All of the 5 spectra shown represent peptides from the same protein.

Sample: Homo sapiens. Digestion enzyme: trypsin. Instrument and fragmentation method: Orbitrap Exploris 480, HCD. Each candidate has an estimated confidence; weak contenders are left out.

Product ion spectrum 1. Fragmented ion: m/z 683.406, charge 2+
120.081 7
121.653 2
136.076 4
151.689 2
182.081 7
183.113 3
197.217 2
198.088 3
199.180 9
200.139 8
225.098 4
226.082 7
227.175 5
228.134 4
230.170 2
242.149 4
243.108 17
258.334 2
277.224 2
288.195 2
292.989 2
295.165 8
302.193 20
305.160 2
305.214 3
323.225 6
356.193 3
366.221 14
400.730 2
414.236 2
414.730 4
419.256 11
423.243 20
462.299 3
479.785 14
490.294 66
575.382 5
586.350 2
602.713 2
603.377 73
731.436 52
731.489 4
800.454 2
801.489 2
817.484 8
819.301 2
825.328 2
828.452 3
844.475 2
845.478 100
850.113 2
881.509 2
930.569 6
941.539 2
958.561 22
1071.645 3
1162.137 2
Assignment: (tmtpro)-NALQNIILY (99%)
Assignments:
ion	m/z
immonium Y	136.076
y_1	182.081
internal-II-CO	199.180
internal-NI-CO	200.139
internal-II	227.175
internal-NI	228.134
internal-LQ	242.149
internal-QN	243.108
y_2	295.165
whole tag	305.214
internal-LQN	356.193
b_1	419.256
a_2	462.299
b_2	490.294
a_3	575.382
b_3-NH3	586.350
b_3	603.377
b_4	731.436
a_5	817.484
b_5-NH3	828.452
b_5	845.478
a_6	930.569
b_6-NH3	941.539
b_6	958.561
b_7	1071.645

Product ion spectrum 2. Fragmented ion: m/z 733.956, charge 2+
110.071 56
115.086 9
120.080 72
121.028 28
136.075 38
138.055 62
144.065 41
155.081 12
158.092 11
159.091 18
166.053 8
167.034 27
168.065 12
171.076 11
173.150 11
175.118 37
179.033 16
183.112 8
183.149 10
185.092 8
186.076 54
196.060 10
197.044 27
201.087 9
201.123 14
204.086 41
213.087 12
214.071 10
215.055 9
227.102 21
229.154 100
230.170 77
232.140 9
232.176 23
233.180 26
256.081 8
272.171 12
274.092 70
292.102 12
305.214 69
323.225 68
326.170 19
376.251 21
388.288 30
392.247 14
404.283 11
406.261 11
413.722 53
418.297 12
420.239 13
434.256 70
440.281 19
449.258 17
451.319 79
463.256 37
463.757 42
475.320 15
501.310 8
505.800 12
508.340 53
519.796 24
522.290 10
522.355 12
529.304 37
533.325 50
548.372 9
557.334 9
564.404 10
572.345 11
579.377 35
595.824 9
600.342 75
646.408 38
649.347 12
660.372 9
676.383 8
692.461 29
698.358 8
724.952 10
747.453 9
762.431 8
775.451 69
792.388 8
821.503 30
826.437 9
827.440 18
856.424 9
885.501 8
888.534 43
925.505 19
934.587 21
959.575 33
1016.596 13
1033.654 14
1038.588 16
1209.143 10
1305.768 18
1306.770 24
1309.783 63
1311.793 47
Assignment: (tmtpro)-Q(deam)VIELAGK(tmtpro) (99%)
Assignments:
ion	m/z
whole tag	305.214
a_1	406.261
b_1	434.256
y_1	451.319
y_2	508.340
b_2	533.325
y_3	579.377
b_3	646.408
y_4	692.461
precursor-H2O 2+	724.952
a_4	747.453
b_4	775.451
y_5	821.503
b_5	888.534
y_6	934.587
b_6	959.575
b_7	1016.596
y_7	1033.654

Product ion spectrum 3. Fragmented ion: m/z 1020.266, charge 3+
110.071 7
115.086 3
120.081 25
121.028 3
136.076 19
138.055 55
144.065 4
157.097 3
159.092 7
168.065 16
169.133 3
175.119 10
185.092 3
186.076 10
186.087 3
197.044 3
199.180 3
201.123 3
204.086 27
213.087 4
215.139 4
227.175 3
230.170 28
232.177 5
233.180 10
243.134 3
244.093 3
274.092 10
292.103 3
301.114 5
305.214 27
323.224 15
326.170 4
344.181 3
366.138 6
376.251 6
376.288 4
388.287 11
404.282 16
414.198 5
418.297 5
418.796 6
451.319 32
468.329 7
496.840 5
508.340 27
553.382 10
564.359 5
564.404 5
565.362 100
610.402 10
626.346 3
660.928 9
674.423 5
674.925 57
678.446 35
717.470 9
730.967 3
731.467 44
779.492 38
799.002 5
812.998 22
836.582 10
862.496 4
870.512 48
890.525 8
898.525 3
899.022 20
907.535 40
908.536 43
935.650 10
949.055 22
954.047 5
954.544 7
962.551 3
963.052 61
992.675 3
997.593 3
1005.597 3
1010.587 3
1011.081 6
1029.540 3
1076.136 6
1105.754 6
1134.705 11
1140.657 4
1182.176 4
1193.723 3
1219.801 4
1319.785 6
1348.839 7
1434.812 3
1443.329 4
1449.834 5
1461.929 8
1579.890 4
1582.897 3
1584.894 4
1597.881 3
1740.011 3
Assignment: (tmtpro)-VK(tmtpro)VGLNELYN(deam)GQILETIGGK(tmtpro) (99%)
Assignments:
ion	m/z
immonium Y	136.076
internal-VG	157.097
internal-GQ	186.087
internal-IL-CO	199.180
internal-TI	215.139
internal-IL	227.175
internal-EL	243.134
internal-NE	244.093
internal-N(deam)GQ	301.114
whole tag	305.214
internal-LET-H2O	326.170
internal-LET	344.181
a_1	376.288
b_1	404.282
internal-GLNE	414.198
b_2 2+	418.796
y_1	451.319
b_3 2+	468.329
b_4 2+	496.840
y_2	508.340
b_5 2+	553.382
y_3	565.362
b_6 2+	610.402
b_7 2+	674.925
y_4	678.446
b_8 2+	731.467
y_5	779.492
b_9 2+	812.998
b_2	836.582
b_10 2+	870.512
y_6-H2O	890.525
b_11 2+	899.022
y_6	908.536
b_3	935.650
b_12-H2O 2+	954.047
b_12-NH3 2+	954.544
b_12 2+	963.052
b_4	992.675
b_13-H2O 2+	1010.587
b_13-NH3 2+	1011.081
b_14 2+	1076.136
b_5	1105.754
y_8	1134.705
b_15 2+	1140.657
b_16-H2O 2+	1182.176
b_6	1219.801
y_10	1319.785
b_7	1348.839
y_11	1434.812
b_8	1461.929
y_12	1597.881
b_10	1740.011

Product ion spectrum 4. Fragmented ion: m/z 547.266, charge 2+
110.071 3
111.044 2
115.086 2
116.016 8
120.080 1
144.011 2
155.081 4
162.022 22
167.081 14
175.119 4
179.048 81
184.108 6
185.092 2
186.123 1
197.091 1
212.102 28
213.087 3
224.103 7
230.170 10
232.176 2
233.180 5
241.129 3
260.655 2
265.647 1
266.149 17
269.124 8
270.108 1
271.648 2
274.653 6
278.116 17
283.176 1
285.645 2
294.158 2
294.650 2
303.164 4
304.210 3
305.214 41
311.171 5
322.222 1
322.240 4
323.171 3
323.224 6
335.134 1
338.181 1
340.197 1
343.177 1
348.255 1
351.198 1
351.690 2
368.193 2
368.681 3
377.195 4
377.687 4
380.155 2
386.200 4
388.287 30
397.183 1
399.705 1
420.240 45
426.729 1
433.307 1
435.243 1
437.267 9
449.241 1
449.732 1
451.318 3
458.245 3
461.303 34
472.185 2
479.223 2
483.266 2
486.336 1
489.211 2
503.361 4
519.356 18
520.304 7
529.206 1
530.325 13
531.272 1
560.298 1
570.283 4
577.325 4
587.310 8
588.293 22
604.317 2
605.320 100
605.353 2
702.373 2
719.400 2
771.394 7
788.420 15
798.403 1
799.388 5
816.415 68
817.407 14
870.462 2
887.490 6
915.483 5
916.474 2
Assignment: (tmtpro)-DQGPNVC(cam) (95%)
Assignments:
ion	m/z
internal-GP	155.081
y_1	179.048
internal-PN-CO	184.108
internal-PN	212.102
internal-GPN	269.124
y_2	278.116
whole tag	305.214
internal-PNV	311.171
internal-GPNV	368.193
internal-QGPN	397.183
b_1	420.240
y_4-NH3	472.185
y_4	489.211
a_2	520.304
y_5-NH3	529.206
b_2-NH3	531.272
a_3	577.325
b_3-H2O	587.310
b_3-NH3	588.293
b_3	605.320
b_4	702.373
a_5	788.420
b_5-H2O	798.403
b_5-NH3	799.388
b_5	816.415
a_6	887.490
b_6	915.483

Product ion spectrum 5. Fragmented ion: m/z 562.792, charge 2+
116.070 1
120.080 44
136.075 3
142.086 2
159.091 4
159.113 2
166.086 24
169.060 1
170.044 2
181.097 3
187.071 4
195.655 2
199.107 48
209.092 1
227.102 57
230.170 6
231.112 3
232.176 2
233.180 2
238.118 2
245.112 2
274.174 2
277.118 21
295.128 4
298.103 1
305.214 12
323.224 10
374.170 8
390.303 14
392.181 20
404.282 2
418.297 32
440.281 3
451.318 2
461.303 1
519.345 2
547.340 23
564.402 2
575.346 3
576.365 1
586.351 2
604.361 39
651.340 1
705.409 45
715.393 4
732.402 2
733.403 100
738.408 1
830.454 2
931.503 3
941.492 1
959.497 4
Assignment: (tmtpro)-IEGEPEF (99%)
Assignments:
ion	m/z
immonium F	120.080
y_1	166.086
internal-EG-H2O	169.060
internal-EG	187.071
internal-EP-CO	199.107
internal-EP-H2O	209.092
internal-EP	227.102
y_2-H2O	277.118
y_2	295.128
whole tag	305.214
y_3-H2O	374.170
a_1	390.303
y_3	392.181
b_1	418.297
a_2	519.345
b_2	547.340
a_3	576.365
b_3-H2O	586.351
b_3	604.361
a_4	705.409
b_4-H2O	715.393
b_4	733.403
b_5	830.454
a_6	931.503
b_6-H2O	941.492
b_6	959.497

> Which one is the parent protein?
Periostin (POSTN, Q15063).

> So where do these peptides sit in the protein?
DQGPNVC (38-44), QVIELAGK (372-379), VKVGLNELYNGQILETIGGK (436-455), NALQNIILY (557-565), IEGEPEF (705-711).

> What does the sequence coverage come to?
They account for 51 of the protein's 836 residues (6%).